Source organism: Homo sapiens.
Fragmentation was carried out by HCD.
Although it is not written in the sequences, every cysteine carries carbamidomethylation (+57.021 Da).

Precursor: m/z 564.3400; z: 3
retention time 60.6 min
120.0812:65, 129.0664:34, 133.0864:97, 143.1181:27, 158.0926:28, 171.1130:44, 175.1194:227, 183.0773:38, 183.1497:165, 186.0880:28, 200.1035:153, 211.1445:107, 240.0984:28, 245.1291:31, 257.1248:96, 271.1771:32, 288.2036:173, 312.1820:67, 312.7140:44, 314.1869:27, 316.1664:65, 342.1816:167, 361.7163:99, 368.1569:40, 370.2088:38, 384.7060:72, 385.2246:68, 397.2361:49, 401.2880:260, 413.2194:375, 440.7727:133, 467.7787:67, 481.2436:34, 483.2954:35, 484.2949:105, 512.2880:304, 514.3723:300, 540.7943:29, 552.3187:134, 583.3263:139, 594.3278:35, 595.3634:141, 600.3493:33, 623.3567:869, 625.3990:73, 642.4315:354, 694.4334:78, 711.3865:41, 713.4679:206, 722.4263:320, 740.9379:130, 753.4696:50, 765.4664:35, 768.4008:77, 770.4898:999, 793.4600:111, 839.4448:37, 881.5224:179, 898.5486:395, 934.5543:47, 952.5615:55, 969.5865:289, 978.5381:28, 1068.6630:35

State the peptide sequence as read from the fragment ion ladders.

The precursor m/z of 564.3400 at charge 3+ translates to a neutral mass of 1689.998 Da.

For the y series, read from the C-terminus and start from water plus a proton (19.018):
y1 175.1194: +156.1016 = R
y2 288.2036: +113.0842 = L/I
y3 401.2880: +113.0844 = L/I
y4 514.3723: +113.0843 = L/I
y5 642.4315: +128.0592 = Q
y6 713.4679: +71.0364 = A
y7 770.4898: +57.0219 = G
y8 898.5486: +128.0588 = Q
y9 969.5865: +71.0379 = A
y10 1068.6630: +99.0765 = V
Spacing between the final y ion and MH+: 622.34 = an open gap

With a proton (1.007) as the starting point, the b ladder from the N-terminus reads:
b2 211.1445: +210.1372 = a gap (could be L/I + P, in either order)
b? 552.3187: +341.1742 = an open gap
b? 623.3567: +71.0380 = A
b? 722.4263: +99.0696 = V
b? 793.4600: +71.0337 = A
b? 978.5381: +185.0781 = a gap (could be A + N, or G + Q, in either order)

What the steps support is [gap 210.1372][gap 341.1742]AVAQGAQLLLR; they leave the rest open. Any L could be I.

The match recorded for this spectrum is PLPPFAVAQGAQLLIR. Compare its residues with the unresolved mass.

PL accounts for the 210.1372 gap (calc. 210.137).
PPF accounts for the 341.1742 gap (calc. 341.174).
The peptide's calculated mass is 1689.993 Da.

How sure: very high, 99%
Fragment annotation: y7 (770.4898), b6 (623.3567), y8 (898.5486), int PPFA (413.2194), y5 (642.4315), b7 (722.4263), int PPFAV (512.2880), y4 (514.3723), y9 (969.5865), y3 (401.2880), y1 (175.1194), y6 (713.4679), y8-NH3 (881.5224), y2 (288.2036), int PPF (342.1816), a2 (183.1497), int AQ (200.1035), a6 (595.3634), int PPFAVA (583.3263), b5 (552.3187), y14++ (740.9379), b8 (793.4600), b2 (211.1445), int AQG (257.1248), a7 (694.4334), y5-NH3 (625.3990), imm(F) (120.0812), int PFA (316.1664), y9-NH3 (952.5615), y7-NH3 (753.4696), int AV (171.1130), int AVAQ (370.2088), y10 (1068.6630), a8 (765.4664), int GA (129.0664), y2-NH3 (271.1771), int PF (245.1291), y1-NH3 (158.0926), int QG (186.0880), b10 (978.5381), int AV-CO (143.1181)